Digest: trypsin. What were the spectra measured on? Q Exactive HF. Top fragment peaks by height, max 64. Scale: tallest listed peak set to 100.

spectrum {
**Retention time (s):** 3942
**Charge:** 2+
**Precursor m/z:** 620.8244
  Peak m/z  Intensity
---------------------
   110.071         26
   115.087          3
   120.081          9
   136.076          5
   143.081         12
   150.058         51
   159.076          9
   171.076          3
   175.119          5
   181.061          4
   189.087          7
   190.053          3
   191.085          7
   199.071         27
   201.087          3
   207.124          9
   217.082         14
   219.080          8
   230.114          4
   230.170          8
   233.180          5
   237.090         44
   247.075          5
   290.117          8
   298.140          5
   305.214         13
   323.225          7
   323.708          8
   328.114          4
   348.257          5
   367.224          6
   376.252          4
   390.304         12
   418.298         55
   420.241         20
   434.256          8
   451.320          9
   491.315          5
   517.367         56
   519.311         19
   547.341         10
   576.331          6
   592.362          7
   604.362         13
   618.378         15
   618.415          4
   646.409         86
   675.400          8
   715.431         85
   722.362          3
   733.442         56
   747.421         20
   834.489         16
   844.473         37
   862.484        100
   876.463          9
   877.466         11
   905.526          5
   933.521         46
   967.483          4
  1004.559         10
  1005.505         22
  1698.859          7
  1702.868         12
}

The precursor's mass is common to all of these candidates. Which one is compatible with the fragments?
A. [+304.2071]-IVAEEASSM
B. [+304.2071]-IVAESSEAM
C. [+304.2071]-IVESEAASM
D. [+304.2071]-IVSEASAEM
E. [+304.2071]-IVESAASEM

C.

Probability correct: 0.99
Matched peaks: 115.087 internal AA-CO, 143.081 internal AA, 150.058 y1, 159.076 internal AS, 189.087 internal ES-CO, 199.071 internal ES-H2O, 201.087 internal EA, 217.082 internal ES, 219.080 y2-H2O, 230.114 internal AAS, 237.090 y2, 290.117 y3-H2O, 305.214 whole tag, 390.304 a1, 418.298 b1, 517.367 b2, 618.415 a3, 646.409 b3, 715.431 b4-H2O, 733.442 b4, 834.489 a5, 844.473 b5-H2O, 862.484 b5, 905.526 a6, 933.521 b6, 1004.559 b7